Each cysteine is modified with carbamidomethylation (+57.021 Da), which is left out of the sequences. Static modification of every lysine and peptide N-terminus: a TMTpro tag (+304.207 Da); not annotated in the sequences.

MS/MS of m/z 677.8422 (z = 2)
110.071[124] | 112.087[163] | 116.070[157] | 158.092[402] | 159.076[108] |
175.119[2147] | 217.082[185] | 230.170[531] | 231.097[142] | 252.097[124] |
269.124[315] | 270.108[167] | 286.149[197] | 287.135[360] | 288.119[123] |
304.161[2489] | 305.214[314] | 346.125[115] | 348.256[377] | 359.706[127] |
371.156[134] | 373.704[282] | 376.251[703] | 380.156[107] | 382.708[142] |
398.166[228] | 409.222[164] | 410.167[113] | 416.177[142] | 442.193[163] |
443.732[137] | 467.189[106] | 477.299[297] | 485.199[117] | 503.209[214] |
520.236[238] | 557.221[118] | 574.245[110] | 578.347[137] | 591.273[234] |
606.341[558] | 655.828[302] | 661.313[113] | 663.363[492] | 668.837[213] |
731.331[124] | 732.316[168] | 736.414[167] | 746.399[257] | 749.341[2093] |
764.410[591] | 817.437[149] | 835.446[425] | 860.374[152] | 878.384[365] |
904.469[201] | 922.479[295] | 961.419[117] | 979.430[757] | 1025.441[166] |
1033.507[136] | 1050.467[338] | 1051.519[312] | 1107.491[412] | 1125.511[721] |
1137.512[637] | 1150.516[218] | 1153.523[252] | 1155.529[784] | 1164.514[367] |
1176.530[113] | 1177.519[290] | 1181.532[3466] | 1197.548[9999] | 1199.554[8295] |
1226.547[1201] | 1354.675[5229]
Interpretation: ATEGTASEER
Confidence: near certain
Mods: only the fixed ones
Matched intensity: 41%
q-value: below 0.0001
Organism: Mus musculus
Neutral mass: 1353.670 Da
Ions assigned: p at 1354.68; y(2) at 304.16; y(1) at 175.12; y(7) at 749.34; y(9) at 979.43; b(1) at 376.25; b(5) at 764.41; b(3) at 606.34; b(4) at 663.36; b(6) at 835.45; y(1)-NH3 at 158.09; a(1) at 348.26; y(8) at 878.38; y(2)-NH3 at 287.14; intact tag at 305.21; b(8) at 1051.52; b(2) at 477.30; b(7) at 922.48; b(5)-H2O at 746.40; y(4) at 520.24; y(5) at 591.27; y(4)-NH3 at 503.21; p-H2O++ at 668.84; b(7)-H2O at 904.47; y(2)-H2O at 286.15; y(7)-NH3 at 732.32; TEG-H2O internal at 270.11; a(5) at 736.41; imm. R-NH3 at 112.09; y(8)-H2O at 860.37; b(6)-H2O at 817.44; y(3)-NH3 at 416.18; a(3) at 578.35; b(8)-H2O at 1033.51; y(7)-H2O at 731.33; TEG internal at 288.12; y(9)-H2O at 961.42; SEE internal at 346.13; y(5)-NH3 at 574.25

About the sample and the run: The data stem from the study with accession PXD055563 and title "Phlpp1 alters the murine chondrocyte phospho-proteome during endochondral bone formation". Organism(s): Mus musculus. Conditions of this sample: material: chondrocytes; extract: total protein (unenriched); fraction: 06. Enzyme: trypsin. MS instrument: Orbitrap Fusion Lumos.